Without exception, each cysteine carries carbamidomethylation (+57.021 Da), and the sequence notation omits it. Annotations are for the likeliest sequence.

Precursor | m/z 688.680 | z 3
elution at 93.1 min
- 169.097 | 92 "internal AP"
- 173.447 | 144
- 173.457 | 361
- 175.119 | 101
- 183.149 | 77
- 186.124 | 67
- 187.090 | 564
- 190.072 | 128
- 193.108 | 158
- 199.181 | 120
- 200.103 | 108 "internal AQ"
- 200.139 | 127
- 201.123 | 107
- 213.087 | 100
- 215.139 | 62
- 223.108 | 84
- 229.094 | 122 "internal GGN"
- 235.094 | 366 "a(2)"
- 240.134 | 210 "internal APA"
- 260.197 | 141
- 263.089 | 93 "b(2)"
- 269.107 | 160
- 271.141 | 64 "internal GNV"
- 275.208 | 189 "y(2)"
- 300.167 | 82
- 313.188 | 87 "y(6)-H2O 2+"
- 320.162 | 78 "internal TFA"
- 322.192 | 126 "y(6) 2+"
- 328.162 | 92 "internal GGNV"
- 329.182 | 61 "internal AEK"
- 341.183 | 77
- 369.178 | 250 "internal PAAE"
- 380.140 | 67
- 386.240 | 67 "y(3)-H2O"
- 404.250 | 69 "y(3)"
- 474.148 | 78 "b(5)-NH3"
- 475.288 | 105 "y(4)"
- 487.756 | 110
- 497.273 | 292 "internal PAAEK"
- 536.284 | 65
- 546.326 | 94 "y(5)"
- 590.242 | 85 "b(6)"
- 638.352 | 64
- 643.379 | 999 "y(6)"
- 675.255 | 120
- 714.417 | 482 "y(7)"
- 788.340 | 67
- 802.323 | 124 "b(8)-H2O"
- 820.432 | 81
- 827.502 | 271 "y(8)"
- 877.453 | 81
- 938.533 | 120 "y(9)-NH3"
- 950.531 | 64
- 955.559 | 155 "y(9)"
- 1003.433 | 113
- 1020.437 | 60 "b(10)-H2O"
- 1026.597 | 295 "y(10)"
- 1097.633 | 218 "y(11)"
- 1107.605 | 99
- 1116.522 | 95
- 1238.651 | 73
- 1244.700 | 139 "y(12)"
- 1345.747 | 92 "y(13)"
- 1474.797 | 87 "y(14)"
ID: MMGGNVETFAAQLAPAAEKK
How sure: almost certain, 99%
Calculated monoisotopic mass: 2063.0180 Da
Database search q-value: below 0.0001
Protein's organism: Fusobacterium nucleatum

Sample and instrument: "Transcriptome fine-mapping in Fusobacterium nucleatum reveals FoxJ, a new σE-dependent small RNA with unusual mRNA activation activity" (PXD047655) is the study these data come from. The sample derives from Fusobacterium nucleatum subsp. nucleatum ATCC 23726. Sample details: strain: ATCC 23726; material: cells; genome: NZ_CP028109.1. Digested with trypsin. Instrument used: Orbitrap Fusion. Fragmentation used: HCD.